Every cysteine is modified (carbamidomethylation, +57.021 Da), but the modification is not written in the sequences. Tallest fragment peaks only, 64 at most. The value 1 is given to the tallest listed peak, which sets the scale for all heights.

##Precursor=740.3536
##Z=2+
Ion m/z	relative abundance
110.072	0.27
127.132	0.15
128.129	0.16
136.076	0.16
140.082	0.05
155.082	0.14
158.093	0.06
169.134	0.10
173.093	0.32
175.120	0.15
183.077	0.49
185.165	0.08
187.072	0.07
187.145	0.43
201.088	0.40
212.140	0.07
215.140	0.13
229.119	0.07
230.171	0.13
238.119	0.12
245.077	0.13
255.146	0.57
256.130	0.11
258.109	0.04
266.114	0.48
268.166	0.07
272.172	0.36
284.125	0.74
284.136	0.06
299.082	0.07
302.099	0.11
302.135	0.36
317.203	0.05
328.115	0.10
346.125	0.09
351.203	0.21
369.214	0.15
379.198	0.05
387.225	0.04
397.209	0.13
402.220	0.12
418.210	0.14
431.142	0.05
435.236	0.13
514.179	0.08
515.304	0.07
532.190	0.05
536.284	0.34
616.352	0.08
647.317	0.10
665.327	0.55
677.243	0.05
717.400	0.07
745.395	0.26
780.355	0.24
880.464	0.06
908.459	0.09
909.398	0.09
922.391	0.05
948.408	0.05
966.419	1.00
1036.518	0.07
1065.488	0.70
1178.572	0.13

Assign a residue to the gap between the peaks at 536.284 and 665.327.
Taking the difference yields 129.043, in agreement with glutamate (E), residue mass 129.043.

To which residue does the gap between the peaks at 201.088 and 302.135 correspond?
The spacing comes out at 101.047. That corresponds to threonine (T), residue mass 101.048.

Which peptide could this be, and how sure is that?
- EATIVGEN(+0.98)ETYPR - almost certain

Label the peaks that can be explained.
immonium Y 136.076
y(1)-NH3 158.093
a(2) 173.093
y(1) 175.120
b(2)-H2O 183.077
internal-GE 187.072
internal-TI-CO 187.145
b(2) 201.088
internal-TI 215.140
internal-EN(+0.98) 245.077
y(2)-NH3 255.146
y(2) 272.172
b(3)-H2O 284.125
internal-GEN(+0.98) 302.099
b(3) 302.135
internal-N(+0.98)ET-H2O 328.115
internal-N(+0.98)ET 346.125
b(4)-H2O 397.209
y(3)-NH3 418.210
internal-GEN(+0.98)E 431.142
y(3) 435.236
y(4) 536.284
y(5)-H2O 647.317
y(5) 665.327
y(6) 780.355
y(7) 909.398
y(8)-H2O 948.408
y(8) 966.419
y(9) 1065.488
y(10) 1178.572

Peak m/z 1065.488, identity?
The peak at m/z 1065.488 is assigned to y(9), which represents the last 9 residues (VGENETYPR), charge 1+.

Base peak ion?
The ion y(8) gives the peak at m/z 966.419; it corresponds to the last 8 residues (GENETYPR), charge 1+.

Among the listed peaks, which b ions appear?
b2 and b3.

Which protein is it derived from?
Protein sel-1 homolog 1 (Sel1l, Q9Z2G6), residues 597 to 609.